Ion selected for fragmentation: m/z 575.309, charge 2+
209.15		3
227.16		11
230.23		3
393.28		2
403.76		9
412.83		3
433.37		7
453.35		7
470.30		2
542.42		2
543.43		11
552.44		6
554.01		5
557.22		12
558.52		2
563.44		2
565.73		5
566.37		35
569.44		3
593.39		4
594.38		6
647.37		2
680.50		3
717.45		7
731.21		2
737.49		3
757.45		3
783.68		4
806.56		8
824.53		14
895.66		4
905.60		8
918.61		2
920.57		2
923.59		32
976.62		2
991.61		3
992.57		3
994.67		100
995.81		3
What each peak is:
227.16,y2 +AH
470.30,y5 +GSV
557.22,y6 +S
757.45,y8 +SL
393.28,b1 +[TMT6plex]-Y
593.39,b3 +SL
680.50,b4 +S
737.49,b5 +G
824.53,b6 +S
923.59,b7 +V
994.67,b8 +A
209.15,y2-H2O
806.56,b6-H2O
905.60,b7-H2O
976.62,b8-H2O
895.66,a7
566.37,prec-H2O^2
995.81,b8 iso1
Ranking:
- [TMT6plex]-YSLSGSVAH (confident)
Modifications: a TMT 6/10/11-plex tag on the N-terminus; Theoretical neutral mass: 1148.6029 Da; Bonds covered: 7 of 8; Taxon: Homo sapiens; Cleavage: one end was not made by the enzyme

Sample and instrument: Sample species: Homo sapiens. Sample details: run type: fraction series; strain: Jurkat; material: cells; health: T-cell acute lymphoblastic leukemia cell line; time: 4 hours; tmt channels: vehicle (DMSO) x3, ALV1 1 µM, ALV2 1 µM; fraction: 12. The sample was digested using trypsin. The mass spectrometer used was Orbitrap Fusion Lumos, with CID as the fragmentation method. Fragments were measured at unit resolution, so match them within 0.5 m/z.